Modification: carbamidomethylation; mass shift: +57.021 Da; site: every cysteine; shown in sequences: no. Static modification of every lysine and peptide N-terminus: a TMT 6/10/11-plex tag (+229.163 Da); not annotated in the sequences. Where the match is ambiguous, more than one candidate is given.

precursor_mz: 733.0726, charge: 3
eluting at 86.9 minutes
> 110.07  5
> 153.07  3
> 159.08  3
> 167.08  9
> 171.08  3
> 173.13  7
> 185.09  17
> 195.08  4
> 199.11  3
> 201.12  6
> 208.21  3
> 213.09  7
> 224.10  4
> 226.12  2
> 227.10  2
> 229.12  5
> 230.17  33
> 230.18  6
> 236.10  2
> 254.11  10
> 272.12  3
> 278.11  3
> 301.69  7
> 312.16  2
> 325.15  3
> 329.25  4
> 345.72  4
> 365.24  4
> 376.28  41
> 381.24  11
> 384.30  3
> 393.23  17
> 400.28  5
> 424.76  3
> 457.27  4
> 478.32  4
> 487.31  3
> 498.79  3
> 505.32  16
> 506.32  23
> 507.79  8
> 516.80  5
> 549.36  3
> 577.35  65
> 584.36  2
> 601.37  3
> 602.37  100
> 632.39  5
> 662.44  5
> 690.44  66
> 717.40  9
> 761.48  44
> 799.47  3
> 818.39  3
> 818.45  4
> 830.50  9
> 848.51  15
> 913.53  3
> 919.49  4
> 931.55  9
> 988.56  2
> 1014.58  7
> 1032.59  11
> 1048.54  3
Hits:
1) YIAIASTTVETTDPEK | 99%
Modifications: only the fixed ones | Theoretical neutral mass: 2196.1931 Da | Mass error: +1.3 ppm | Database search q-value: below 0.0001 | Neutral mass: 2196.196 Da
Annotated peaks:
- y3, 602.37
- b4, 690.44
- b3, 577.35
- b5, 761.48
- y1, 376.28
- whole tag, 230.17
- b2, 506.32
- internal-DP-CO, 185.09
- b1, 393.23
- y2, 505.32
- b6, 848.51
- b8-H2O, 1032.59
- y4, 717.40
- b6-H2O, 830.50
- b7-H2O, 931.55
- internal-TV-CO, 173.13
- y3++, 301.69
- internal-DP, 213.09
- internal-TV, 201.12
- internal-VE, 229.12
- a4, 662.44
- y5, 818.45
- a1, 365.24
- a2, 478.32
- y6, 919.49
- internal-AS, 159.08
- internal-PE-CO, 199.11
- a3, 549.36
- y2-H2O, 487.31
- y7, 1048.54
- y3-H2O, 584.36
- internal-PE, 227.10

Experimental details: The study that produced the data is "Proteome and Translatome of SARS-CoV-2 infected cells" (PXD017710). The sample originates from Homo sapiens. Conditions of this sample: run type: fraction series; material: cells; fraction: 4. The protease used was trypsin. Instrument used: Q Exactive HF. Fragmentation used: HCD.